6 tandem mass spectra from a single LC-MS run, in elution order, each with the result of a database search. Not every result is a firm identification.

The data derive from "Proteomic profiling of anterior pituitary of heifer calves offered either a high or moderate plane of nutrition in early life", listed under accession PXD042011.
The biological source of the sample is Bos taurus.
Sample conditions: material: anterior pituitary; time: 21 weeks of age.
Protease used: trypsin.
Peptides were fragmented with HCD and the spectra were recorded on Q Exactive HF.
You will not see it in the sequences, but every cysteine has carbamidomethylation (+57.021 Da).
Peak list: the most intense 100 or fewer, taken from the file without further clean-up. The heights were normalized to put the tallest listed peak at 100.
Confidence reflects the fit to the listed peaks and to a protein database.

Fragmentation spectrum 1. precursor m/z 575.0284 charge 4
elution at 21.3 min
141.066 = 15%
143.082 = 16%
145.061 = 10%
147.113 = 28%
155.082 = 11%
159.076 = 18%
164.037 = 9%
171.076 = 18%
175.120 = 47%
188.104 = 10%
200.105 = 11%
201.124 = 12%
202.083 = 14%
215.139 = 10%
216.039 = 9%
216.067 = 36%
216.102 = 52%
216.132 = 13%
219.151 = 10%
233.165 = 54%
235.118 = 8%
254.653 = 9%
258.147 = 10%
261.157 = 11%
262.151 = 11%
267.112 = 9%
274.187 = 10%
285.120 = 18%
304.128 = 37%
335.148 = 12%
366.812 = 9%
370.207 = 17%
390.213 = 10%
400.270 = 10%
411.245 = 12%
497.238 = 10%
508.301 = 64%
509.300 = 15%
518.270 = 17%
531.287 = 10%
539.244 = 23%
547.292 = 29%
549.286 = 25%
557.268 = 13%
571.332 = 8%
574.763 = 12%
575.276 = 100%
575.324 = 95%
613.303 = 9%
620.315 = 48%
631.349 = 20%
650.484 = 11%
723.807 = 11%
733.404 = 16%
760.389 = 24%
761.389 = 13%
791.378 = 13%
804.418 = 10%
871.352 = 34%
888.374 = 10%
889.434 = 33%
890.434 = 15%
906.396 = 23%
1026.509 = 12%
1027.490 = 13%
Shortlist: {"QSAERN(deam)SNLAGAAHEELQQSR": "50%", "QSAERNSN(deam)LAGAAHEELQQSR": "35%", "none of these": "15%"}
Protein match: Prelamin-A/C (LMNA, A0AAA9SIS5)
Location: 276-296
Neutral mass: 2296.084 Da
Peak assignments (first sequence): 175.12 = y1 +R, 262.15 = y2 +S, 390.21 = y3 +Q, 518.27 = y4 +Q, 631.35 = y5 +L, 760.39 = y6 +E, 889.43 = y7 +E, 1026.51 = y8 +H, 613.30 = y11++ +GAA, 216.10 = b2 +QS, 888.37 = b8, 335.15 = b6-H2O++, 871.35 = b8-NH3, 188.10 = a2, 200.11 = int AGA, 370.21 = int LQQ, 761.39 = y6 13C, 890.43 = y7 13C

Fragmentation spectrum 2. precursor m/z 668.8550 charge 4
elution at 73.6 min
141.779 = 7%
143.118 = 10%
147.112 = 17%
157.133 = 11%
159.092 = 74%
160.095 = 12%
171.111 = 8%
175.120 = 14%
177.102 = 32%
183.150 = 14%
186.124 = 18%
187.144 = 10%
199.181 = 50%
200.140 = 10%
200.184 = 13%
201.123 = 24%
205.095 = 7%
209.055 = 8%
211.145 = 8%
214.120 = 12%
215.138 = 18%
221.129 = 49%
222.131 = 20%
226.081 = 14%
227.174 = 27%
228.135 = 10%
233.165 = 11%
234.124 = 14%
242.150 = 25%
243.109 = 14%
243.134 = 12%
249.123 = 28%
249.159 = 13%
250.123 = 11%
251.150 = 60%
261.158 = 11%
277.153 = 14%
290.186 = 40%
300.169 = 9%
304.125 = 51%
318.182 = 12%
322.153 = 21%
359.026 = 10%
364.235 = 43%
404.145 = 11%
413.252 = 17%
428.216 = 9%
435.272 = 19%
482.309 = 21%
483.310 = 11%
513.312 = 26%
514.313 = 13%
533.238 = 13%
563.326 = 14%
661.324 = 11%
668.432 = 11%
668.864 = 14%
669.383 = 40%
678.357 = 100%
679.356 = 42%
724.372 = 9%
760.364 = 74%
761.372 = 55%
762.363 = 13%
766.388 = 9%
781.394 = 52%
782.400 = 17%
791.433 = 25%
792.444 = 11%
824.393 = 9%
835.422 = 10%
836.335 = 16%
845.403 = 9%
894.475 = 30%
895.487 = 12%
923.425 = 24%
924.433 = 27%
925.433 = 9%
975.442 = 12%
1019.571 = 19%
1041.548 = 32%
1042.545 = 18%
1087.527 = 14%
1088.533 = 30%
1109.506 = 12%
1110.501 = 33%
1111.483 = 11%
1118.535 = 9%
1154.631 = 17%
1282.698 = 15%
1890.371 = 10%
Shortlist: {"LHIAQDINQENLQLFLGSYNGRK picked at isotope +1": "99%"}
Protein match: Protein NDRG3 (NDRG3, A7MB28)
Location: 211-233
Neutral mass: 2671.391 Da (M+1 peak)
Peak assignments: 147.11 = y1 +K, 724.37 = y6, 781.39 = y7 +G, 894.48 = y8 +L, 1041.55 = y9 +F, 1154.63 = y10 +L, 1282.70 = y11 +Q, 251.15 = b2 +LH, 364.24 = b3 +I, 435.27 = b4 +A, 563.33 = b5 +Q, 678.36 = b6 +D, 791.43 = b7 +I, 661.32 = b6-NH3, 318.18 = int FLG, 428.22 = int IAQD, 679.36 = b6 13C, 782.40 = y7 13C, 1042.55 = y9 13C

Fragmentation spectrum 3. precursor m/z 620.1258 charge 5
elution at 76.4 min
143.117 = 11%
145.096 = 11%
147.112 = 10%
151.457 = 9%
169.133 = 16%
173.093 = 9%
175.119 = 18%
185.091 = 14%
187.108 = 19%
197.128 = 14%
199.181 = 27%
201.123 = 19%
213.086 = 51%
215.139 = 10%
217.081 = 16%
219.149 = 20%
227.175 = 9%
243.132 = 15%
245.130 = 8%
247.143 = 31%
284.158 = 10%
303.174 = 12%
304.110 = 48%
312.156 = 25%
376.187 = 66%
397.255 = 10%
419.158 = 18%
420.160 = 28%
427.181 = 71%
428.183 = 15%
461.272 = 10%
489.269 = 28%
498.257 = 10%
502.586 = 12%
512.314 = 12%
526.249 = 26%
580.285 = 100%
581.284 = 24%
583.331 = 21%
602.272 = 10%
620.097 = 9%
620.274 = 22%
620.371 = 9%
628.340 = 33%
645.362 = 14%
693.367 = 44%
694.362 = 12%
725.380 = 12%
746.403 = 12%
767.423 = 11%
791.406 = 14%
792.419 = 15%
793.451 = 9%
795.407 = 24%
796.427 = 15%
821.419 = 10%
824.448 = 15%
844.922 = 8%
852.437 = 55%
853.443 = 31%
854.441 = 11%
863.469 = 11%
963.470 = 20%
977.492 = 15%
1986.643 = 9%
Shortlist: {"VPDVDIKGPKVDIDVPDVDVQGPDWHLK picked at isotope +1": "90%"}
Protein match: AHNAK nucleoprotein (AHNAK, A0A3Q1NE82)
Neutral mass: 3095.593 Da (M+1 peak)
Peak assignments: 147.11 = y1 +K, 397.26 = y3 +HL, 583.33 = y4 +W, 795.41 = y6 +PD, 852.44 = y7 +G, 502.59 = y13+++, 197.13 = b2 +VP, 312.16 = b3 +D, 526.25 = b5 +VD, 767.42 = b7 +IK, 824.45 = b8 +G, 746.40 = b14++, 963.47 = y8-NH3, 169.13 = a2, 284.16 = a3, 498.26 = a5, 427.18 = int PDVD, 428.18 = int PDVD 13C, 853.44 = y7 13C, 854.44 = y7 13C2

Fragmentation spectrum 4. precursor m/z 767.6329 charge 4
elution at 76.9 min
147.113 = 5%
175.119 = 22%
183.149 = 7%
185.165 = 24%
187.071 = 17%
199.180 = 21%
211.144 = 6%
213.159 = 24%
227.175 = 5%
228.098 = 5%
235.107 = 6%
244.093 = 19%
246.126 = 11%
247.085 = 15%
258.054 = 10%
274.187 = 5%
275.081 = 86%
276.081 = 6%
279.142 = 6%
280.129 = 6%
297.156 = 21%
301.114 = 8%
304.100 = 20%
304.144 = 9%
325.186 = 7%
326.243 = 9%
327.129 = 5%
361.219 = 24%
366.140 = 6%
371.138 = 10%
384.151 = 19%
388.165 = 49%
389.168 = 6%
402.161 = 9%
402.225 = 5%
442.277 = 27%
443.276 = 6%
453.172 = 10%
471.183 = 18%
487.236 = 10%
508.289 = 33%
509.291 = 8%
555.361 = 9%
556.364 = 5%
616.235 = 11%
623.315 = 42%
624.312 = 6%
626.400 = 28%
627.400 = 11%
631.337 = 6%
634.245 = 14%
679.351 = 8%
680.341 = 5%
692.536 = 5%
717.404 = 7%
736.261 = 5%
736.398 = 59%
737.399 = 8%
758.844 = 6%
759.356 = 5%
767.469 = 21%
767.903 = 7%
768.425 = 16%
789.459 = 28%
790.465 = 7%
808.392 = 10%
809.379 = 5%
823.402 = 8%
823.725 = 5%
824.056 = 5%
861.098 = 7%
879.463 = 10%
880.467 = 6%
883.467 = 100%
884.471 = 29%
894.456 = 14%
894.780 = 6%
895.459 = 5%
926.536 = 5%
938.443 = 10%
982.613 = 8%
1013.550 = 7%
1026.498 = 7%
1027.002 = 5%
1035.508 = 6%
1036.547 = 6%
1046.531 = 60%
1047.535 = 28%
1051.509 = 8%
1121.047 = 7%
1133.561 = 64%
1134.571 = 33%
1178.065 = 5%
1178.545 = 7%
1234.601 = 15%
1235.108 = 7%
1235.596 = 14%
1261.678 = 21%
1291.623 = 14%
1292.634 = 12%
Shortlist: {"NCIVLIDSTP(ox)YRQWYESHYALPLGR": "40%", "NCIVLIDSTPYRQW(ox)YESHYALPLGR": "25%", "none of these": "35%"}
Neutral mass: 3066.502 Da
Peak assignments (first sequence): 175.12 = y1 +R, 442.28 = y4 +PLG, 555.36 = y5 +L, 626.40 = y6 +A, 789.46 = y7 +Y, 1013.55 = y9 +SH, 1026.50 = y16++, 1178.07 = y19++ +DST, 1234.60 = y20++ +I, 823.40 = y20+++, 861.10 = y21+++ +L, 275.08 = b2 +NC, 388.17 = b3 +I, 487.24 = b4 +V, 258.05 = b2-NH3, 371.14 = b3-NH3, 247.09 = a2, 326.24 = int IVL, 276.08 = b2 13C, 389.17 = b3 13C, 556.36 = y5 13C, 627.40 = y6 13C, 790.47 = y7 13C, 1027.00 = y16++ 13C, 1235.11 = y20++ 13C

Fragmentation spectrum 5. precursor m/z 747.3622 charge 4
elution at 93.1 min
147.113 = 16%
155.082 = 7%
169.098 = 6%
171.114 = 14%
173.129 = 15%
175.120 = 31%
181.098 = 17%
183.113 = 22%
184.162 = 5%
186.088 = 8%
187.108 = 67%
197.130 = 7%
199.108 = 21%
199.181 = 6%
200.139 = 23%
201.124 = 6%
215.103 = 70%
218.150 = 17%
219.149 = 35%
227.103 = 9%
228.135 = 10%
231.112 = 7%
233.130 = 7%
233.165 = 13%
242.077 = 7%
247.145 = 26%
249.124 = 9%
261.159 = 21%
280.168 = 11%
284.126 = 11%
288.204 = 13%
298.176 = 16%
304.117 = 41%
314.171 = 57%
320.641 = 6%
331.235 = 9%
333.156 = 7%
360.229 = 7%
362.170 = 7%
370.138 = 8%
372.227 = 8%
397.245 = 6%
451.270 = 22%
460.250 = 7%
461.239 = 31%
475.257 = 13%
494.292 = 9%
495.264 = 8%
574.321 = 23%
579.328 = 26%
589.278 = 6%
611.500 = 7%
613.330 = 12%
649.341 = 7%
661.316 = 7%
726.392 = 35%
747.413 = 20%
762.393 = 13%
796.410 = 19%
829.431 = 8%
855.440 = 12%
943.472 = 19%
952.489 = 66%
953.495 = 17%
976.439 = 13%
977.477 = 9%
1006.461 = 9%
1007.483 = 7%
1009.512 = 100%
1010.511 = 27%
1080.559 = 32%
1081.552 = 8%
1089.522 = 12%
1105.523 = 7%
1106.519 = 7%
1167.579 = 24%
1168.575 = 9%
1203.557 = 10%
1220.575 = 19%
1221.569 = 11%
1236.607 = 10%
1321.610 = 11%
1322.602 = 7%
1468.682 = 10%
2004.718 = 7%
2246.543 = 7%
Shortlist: {"QVQRPGFFMEPTVFTDVEDHMYLAK picked at isotope +1": "90%"}
Protein match: formyltetrahydrofolate dehydrogenase (ALDH1L2, A0AAA9T8F7)
Location: 824-848
Neutral mass: 2985.420 Da (M+1 peak)
Peak assignments: 147.11 = y1 +K, 218.15 = y2 +A, 331.24 = y3 +L, 494.29 = y4 +Y, 762.39 = y6 +HM, 1006.46 = y8 +ED, 1105.52 = y9 +V, 1321.61 = y11 +TD, 661.32 = y11++, 1468.68 = y12 +F, 589.28 = y15+++ +PTV, 228.14 = b2 +QV, 1220.58 = b10, 201.12 = y2-NH3, 495.26 = b4-NH3, 649.34 = b6-NH3, 796.41 = b7-NH3, 943.47 = b8-NH3, 1203.56 = b10-NH3, 200.14 = a2, 1106.52 = y9 13C, 1221.57 = b10 13C, 1322.60 = y11 13C

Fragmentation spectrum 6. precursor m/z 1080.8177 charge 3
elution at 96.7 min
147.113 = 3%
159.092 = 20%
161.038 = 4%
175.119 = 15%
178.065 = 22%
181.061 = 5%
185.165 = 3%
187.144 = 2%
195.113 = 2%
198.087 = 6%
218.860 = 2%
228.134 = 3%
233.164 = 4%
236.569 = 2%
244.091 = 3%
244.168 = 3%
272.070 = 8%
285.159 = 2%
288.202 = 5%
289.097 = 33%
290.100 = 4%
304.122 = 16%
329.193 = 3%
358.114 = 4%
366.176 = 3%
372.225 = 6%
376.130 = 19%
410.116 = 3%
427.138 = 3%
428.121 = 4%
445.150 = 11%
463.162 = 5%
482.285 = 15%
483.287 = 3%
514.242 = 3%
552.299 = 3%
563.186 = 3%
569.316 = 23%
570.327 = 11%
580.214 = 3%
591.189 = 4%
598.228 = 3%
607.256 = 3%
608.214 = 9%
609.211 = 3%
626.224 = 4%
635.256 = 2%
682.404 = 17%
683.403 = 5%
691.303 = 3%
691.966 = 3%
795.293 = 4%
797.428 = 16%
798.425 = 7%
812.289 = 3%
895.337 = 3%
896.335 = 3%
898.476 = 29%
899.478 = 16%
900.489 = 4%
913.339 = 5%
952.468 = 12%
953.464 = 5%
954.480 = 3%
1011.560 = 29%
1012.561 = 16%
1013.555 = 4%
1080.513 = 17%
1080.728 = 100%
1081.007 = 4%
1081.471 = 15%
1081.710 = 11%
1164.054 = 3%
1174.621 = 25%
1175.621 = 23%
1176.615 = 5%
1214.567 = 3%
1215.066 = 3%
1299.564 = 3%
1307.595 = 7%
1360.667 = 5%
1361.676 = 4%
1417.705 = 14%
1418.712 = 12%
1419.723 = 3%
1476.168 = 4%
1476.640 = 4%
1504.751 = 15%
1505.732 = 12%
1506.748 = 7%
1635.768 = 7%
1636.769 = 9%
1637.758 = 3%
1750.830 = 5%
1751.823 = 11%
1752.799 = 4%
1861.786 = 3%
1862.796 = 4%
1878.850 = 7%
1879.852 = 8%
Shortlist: {"CQSSYWTYGN(deam)IQDMSGWYLTDISGHIR picked at isotope +1": "60%", "CQSSYWTYGNIQDMSGWYLTDISGHIR picked at isotope +2": "15%", "CQSSYWTYGNIQ(deam)DMSGWYLTDISGHIR picked at isotope +1": "15%"}
Protein match: Laminin subunit alpha-2 (LAMA2, F1MMT2)
Location: 533-559
Neutral mass: 3239.431 Da (M+1 peak)
Peak assignments (first sequence): 175.12 = y1 +R, 288.20 = y2 +I, 482.29 = y4 +GH, 569.32 = y5 +S, 285.16 = y5++, 682.40 = y6 +I, 797.43 = y7 +D, 898.48 = y8 +T, 1011.56 = y9 +L, 1174.62 = y10 +Y, 1417.71 = y12 +GW, 1504.75 = y13 +S, 1635.77 = y14 +M, 1750.83 = y15 +D, 1878.85 = y16 +Q, 1164.05 = y20++, 1214.57 = y21++ +T, 1307.60 = y22++ +W, 1476.17 = y25++ +SSY, 289.10 = b2 +CQ, 376.13 = b3 +S, 463.16 = b4 +S, 626.22 = b5 +Y, 812.29 = b6 +W, 913.34 = b7 +T, 1476.64 = b25++, 552.30 = y5-NH3, 272.07 = b2-NH3, 358.11 = b3-H2O, 445.15 = b4-H2O, 608.21 = b5-H2O, 795.29 = b6-NH3, 895.34 = b7-H2O, 598.23 = a5, 244.09 = int QD, 159.09 = imm(W), 290.10 = b2 13C, 483.29 = y4 13C, 609.21 = b5-H2O 13C, 683.40 = y6 13C, 798.43 = y7 13C, 896.34 = b7-H2O 13C, 899.48 = y8 13C, 900.49 = y8 13C2, 1012.56 = y9 13C, 1175.62 = y10 13C, 1176.62 = y10 13C2, 1215.07 = y21++ 13C, 1418.71 = y12 13C, 1419.72 = y12 13C2, 1636.77 = y14 13C, 1751.82 = y15 13C, 1879.85 = y16 13C